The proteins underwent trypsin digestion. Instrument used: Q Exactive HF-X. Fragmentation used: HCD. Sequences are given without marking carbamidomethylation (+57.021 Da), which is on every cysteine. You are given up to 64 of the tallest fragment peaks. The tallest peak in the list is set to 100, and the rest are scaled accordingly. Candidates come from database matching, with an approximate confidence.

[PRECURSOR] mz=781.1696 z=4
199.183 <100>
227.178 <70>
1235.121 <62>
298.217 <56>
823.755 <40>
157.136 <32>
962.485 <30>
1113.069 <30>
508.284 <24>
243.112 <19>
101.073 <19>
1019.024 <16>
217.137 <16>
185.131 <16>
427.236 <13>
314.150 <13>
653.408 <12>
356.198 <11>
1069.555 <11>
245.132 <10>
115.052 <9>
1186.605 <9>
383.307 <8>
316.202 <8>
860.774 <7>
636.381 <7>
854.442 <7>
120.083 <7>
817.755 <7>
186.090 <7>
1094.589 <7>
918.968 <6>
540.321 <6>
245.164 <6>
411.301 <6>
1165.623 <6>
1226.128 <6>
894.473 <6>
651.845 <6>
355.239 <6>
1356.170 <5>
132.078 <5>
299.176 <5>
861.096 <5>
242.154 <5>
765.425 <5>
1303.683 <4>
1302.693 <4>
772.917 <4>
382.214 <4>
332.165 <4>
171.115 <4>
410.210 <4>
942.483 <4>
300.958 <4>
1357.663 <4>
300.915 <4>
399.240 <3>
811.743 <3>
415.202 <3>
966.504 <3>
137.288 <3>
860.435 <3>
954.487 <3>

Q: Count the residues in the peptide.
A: 28 residues long.

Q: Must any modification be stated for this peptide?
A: No, there is none to report.

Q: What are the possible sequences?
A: LIAIGGQPFSTLSEYLEHASIEEKPYTK
Reliability: 99%

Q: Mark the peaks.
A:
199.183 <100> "a2"
227.178 <70> "b2"
1235.121 <62> "y21++"
298.217 <56> "b3"
823.755 <40> "y21+++"
157.136 <32> "int. IA-CO"
962.485 <30> "y16++"
1113.069 <30> "y19++"
508.284 <24> "y4"
243.112 <19> "int. GGQ"
101.073 <19> "Q immonium"
1019.024 <16> "y17++"
217.137 <16> "int. PF-CO"
185.131 <16> "int. IA"
427.236 <13> "unassigned"
314.150 <13> "unassigned"
653.408 <12> "b7"
356.198 <11> "int. IGGQ"
1069.555 <11> "y18++"
245.132 <10> "int. PF"
115.052 <9> "int. GG"
1186.605 <9> "y20++"
383.307 <8> "a4"
316.202 <8> "unassigned"
860.774 <7> "unassigned"
636.381 <7> "y5"
854.442 <7> "y14++"
120.083 <7> "F immonium"
817.755 <7> "unassigned"
186.090 <7> "int. GQ"
1094.589 <7> "y9"
918.968 <6> "y15++"
540.321 <6> "unassigned"
245.164 <6> "unassigned"
411.301 <6> "b4"
1165.623 <6> "y10"
1226.128 <6> "y21-H2O++"
894.473 <6> "y7"
651.845 <6> "y11++"
355.239 <6> "int. IAIG"
1356.170 <5> "y24++"
132.078 <5> "unassigned"
299.176 <5> "int. AIGG"
861.096 <5> "unassigned"
242.154 <5> "int. AIG"
765.425 <5> "y6"
1303.683 <4> "unassigned"
1302.693 <4> "y11"
772.917 <4> "y13++"
382.214 <4> "unassigned"
332.165 <4> "int. PFS"
171.115 <4> "int. IG"
410.210 <4> "unassigned"
942.483 <4> "unassigned"
300.958 <4> "unassigned"
1357.663 <4> "unassigned"
300.915 <4> "unassigned"
399.240 <3> "unassigned"
811.743 <3> "unassigned"
415.202 <3> "unassigned"
966.504 <3> "unassigned"
137.288 <3> "unassigned"
860.435 <3> "unassigned"
954.487 <3> "unassigned"

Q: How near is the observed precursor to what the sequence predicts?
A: The calculated m/z comes out at 781.1578, for an error of +15.2 ppm.

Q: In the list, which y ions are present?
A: y4, y5, y6, y7, y9, y10, y11, y13, y14, y15, y16, y17, y18, y19, y20, y21 and y24.